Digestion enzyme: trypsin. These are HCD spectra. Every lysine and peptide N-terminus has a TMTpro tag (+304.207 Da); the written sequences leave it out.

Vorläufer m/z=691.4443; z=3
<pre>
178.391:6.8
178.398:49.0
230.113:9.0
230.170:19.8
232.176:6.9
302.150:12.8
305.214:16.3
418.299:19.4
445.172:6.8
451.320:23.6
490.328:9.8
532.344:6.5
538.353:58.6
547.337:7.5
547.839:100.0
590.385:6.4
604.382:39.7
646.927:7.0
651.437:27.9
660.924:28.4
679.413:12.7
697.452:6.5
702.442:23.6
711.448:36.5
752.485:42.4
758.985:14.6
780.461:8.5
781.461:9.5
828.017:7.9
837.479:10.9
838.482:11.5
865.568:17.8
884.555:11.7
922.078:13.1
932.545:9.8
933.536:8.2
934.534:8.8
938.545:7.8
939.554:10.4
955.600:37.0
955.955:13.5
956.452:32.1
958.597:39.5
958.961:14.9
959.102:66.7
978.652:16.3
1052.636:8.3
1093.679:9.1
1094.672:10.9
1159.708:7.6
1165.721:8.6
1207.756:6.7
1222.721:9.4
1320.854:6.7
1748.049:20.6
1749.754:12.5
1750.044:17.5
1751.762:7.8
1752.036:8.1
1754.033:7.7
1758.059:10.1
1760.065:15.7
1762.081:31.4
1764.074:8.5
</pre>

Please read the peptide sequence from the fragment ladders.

Taking the precursor at m/z 691.4443 with its charge of 3+, we get a neutral mass of 2071.311 Da.

From the C-terminus, the y series, with water plus one proton (19.018) as its origin:
y1 451.320: +432.302 = K(+304.21)
y2 538.353: +87.033 = S
y3 651.437: +113.084 = L/I
y4 752.485: +101.048 = T
y5 865.568: +113.083 = L/I
y6 978.652: +113.084 = L/I
y7 1093.679: +115.027 = D
y8 1222.721: +129.042 = E
Gap from the last y ion to MH+: 849.60 = a mass that would fit K(+304.21) + L/I, after taking off the terminal +304.21

b fragments, read from the N-terminus, starting with one proton (1.007):
b1 418.299: +417.292 = L/I with the terminal +304.21
b? 1094.672: +676.373 = an open gap
b? 1207.756: +113.084 = L/I

Joining the ladders at b 418.299 and y 1222.721: 432.31 = K(+304.21)

LKEDILTISK is the matched peptide, and its calculated mass is 2071.307 Da. The mass differences alone cannot distinguish L from I.

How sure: 99%
Assigned peaks:
tag ion 305.214
b1 418.299
y1 451.320
b3^2 490.328
y2 538.353
b4^2 547.839
b5^2 604.382
y3 651.437
b6^2 660.924
b7-H2O^2 702.442
b7^2 711.448
y4 752.485
b8-H2O^2 758.985
y9^2 828.017
y5 865.568
y6 978.652
y7 1093.679
b4 1094.672
b5 1207.756
y8 1222.721